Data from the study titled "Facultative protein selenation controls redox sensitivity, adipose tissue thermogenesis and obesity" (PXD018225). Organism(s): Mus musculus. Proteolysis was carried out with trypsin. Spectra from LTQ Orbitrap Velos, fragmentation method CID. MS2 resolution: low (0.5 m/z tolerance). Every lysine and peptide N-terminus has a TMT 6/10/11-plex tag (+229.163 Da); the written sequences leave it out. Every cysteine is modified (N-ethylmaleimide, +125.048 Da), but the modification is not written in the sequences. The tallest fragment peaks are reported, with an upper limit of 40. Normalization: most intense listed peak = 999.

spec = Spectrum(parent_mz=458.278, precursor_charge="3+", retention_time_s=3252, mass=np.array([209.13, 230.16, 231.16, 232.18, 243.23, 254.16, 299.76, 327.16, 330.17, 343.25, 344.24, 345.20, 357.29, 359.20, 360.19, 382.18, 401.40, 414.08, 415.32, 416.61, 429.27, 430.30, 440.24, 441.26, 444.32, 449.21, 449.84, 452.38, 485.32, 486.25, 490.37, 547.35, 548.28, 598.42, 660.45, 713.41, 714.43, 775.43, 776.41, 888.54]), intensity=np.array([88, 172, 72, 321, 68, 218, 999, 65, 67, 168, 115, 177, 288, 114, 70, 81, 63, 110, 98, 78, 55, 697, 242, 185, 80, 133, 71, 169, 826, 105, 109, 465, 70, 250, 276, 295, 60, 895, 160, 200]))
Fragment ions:
y3 345.20
y6 660.45
y7 775.43
y8 888.54
b3 485.32
b3^2+ 243.23
b4 598.42
b4^2+ 299.76
b5 713.41
b5^2+ 357.29
y3-H2O 327.16
parent-H2O^3+ 452.38
b3 iso1 486.25
b5 iso1 714.43
y7 iso1 776.41
Call: AALLDPFAAVR [confident]
Mods: only the fixed ones; Chemical formula: C61[13C]4H106N15[15N]O16; Calculated mass: 1371.8077 Da; Intensity explained: 55%; Bond coverage: 4 of 10; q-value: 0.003; Stretches of unproven order: A1-L3, P6-A8, A9-R11